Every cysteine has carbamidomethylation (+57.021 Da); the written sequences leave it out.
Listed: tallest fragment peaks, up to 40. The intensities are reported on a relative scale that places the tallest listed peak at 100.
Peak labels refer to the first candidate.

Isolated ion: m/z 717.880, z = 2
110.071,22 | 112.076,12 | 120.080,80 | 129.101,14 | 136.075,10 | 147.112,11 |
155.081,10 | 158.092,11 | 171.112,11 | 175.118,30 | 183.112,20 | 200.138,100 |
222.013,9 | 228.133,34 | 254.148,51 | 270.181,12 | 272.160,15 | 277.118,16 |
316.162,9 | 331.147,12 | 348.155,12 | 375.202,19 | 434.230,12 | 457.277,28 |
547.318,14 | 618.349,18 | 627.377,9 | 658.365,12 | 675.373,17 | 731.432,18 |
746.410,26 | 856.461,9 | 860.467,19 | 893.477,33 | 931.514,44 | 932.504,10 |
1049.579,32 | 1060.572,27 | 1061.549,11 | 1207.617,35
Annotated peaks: imm(F) = 120.080, y1-NH3 = 158.092, y1 = 175.118, a2 = 200.138, b2 = 228.133, internal LTG-H2O = 254.148, internal LTG = 272.160, internal FE = 277.118, y3-NH3 = 316.162, internal FEA = 348.155, b3 = 375.202, y4 = 434.230, y5 = 547.318, y6 = 618.349, y7 = 731.432, y8 = 860.467, y9 = 931.514, y10 = 1060.572, y11 = 1207.617
Best match: NLFEAELALTGTR
Estimated confidence: 99%
Lower-ranked matches: -
PTMs: none | Chemical formula: C63H103N17O21 | Species: Nitrospira moscoviensis | Order not shown by the fragments: N1-L2, T10-T12

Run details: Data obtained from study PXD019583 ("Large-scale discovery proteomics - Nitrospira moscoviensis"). The sample analysed here came from Nitrospira moscoviensis. The peptides come from proteins digested with trypsin. Run on Q Exactive.